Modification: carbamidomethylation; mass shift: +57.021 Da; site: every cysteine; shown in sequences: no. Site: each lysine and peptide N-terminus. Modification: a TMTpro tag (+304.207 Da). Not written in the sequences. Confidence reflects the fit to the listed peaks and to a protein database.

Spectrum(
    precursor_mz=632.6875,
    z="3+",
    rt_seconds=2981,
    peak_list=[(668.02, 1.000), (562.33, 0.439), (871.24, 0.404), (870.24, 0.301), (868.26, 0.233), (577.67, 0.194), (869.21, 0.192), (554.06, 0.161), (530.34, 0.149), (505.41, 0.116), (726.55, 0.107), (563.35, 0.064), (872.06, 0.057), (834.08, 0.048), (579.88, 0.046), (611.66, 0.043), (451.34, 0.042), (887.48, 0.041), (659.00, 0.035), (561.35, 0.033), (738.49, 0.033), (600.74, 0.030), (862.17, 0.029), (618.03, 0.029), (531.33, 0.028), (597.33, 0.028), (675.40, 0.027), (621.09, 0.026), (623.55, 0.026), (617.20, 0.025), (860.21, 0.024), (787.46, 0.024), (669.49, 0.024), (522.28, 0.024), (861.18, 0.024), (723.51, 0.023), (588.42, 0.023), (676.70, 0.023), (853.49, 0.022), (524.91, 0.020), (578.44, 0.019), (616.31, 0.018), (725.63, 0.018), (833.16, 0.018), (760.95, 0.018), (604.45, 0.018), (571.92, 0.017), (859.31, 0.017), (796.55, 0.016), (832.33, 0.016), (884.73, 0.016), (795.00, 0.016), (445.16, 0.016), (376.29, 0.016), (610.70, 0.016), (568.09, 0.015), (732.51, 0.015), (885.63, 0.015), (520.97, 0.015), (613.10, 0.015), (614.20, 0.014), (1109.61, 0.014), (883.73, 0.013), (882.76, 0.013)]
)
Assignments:
  451.34 y1
  505.41 y5²⁺
  522.28 b7²⁺
  554.06 y6-H2O²⁺
  562.33 b3
  563.35 b3 13C
  579.88 b8²⁺
  668.02 y8²⁺
  675.40 b4
  723.51 b10²⁺
  738.49 y3
  853.49 y4
  887.48 b6
Match: AADLPDRDTWK
Est. probability: 0.99
Also possible: none in contention
Modified residues: only the fixed ones
Calculated mass: 1895.0398 Da
Precursor error: +0.5 ppm
Bonds covered: 6 of 10
Source protein: Sodium- and chloride-dependent GABA transporter 1 (SLC6A1, P30531)
Protein positions: 38-48
Protein's organism: Homo sapiens
Observed mass: 1895.041 Da

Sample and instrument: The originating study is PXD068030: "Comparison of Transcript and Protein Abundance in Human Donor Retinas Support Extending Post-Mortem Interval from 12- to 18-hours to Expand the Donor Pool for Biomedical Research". Material from Homo sapiens was analysed. Conditions of this sample: material: retina (macular punch inferior to fovea); mixed in multiplex: post-mortem interval 12 h and 18 h, 7 donors; fraction: high pH fraction 26% acetonitrile. Proteins were cut into peptides with trypsin. The peptide ions were fragmented by CID; the mass spectrometer was Orbitrap Eclipse. Fragment masses are of low resolution, good to about 0.5 m/z.